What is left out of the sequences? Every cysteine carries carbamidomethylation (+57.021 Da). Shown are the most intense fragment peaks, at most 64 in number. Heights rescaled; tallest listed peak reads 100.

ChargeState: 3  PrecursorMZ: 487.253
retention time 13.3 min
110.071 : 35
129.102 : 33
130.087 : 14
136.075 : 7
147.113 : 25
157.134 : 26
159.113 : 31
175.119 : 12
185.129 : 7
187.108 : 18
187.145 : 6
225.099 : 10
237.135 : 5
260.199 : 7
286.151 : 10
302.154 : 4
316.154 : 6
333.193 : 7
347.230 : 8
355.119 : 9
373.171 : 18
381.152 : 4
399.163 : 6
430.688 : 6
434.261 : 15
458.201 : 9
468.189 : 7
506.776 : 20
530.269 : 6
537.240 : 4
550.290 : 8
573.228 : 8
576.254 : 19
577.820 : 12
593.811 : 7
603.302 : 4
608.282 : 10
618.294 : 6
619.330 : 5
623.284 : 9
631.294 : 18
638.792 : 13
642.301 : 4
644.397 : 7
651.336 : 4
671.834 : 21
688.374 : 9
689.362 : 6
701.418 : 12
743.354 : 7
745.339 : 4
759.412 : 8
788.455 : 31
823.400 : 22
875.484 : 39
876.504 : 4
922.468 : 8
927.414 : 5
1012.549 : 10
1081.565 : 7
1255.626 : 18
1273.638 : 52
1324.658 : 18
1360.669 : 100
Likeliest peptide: VSSSSHSSGPLSSLK
Reliability: firm, 99%
Chemical formula: C60H102N18O24 | Cleavages seen: 13 of 14 | Neutral mass: 1458.737 Da | Order not fixed by the main ion series: P10-L11
Explained peaks:
110.071 : 35 [imm(H)]
129.102 : 33 [y1-H2O+]
130.087 : 14 [y1-NH3+]
136.075 : 7 [?]
147.113 : 25 [y1+]
157.134 : 26 [?]
159.113 : 31 [a2+]
175.119 : 12 [?]
185.129 : 7 [?]
187.108 : 18 [b2+]
187.145 : 6 [?]
225.099 : 10 [internal SH]
237.135 : 5 [?]
260.199 : 7 [y2+]
286.151 : 10 [?]
302.154 : 4 [?]
316.154 : 6 [?]
333.193 : 7 [?]
347.230 : 8 [y3+]
355.119 : 9 [?]
373.171 : 18 [?]
381.152 : 4 [?]
399.163 : 6 [internal SSSH]
430.688 : 6 [?]
434.261 : 15 [y4+]
458.201 : 9 [?]
468.189 : 7 [?]
506.776 : 20 [y10++]
530.269 : 6 [?]
537.240 : 4 [?]
550.290 : 8 [y11++]
573.228 : 8 [?]
576.254 : 19 [?]
577.820 : 12 [?]
593.811 : 7 [y12++]
603.302 : 4 [?]
608.282 : 10 [?]
618.294 : 6 [?]
619.330 : 5 [?]
623.284 : 9 [?]
631.294 : 18 [?]
638.792 : 13 [?]
642.301 : 4 [?]
644.397 : 7 [y6+]
651.336 : 4 [?]
671.834 : 21 [y14-H2O++]
688.374 : 9 [?]
689.362 : 6 [?]
701.418 : 12 [y7+]
743.354 : 7 [?]
745.339 : 4 [?]
759.412 : 8 [?]
788.455 : 31 [y8+]
823.400 : 22 [?]
875.484 : 39 [y9+]
876.504 : 4 [?]
922.468 : 8 [?]
927.414 : 5 [?]
1012.549 : 10 [y10+]
1081.565 : 7 [y11-H2O+]
1255.626 : 18 [y13-H2O+]
1273.638 : 52 [y13+]
1324.658 : 18 [?]
1360.669 : 100 [y14+]

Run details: The sample under study is from Sordaria macrospora. Peptides were produced with trypsin as the protease.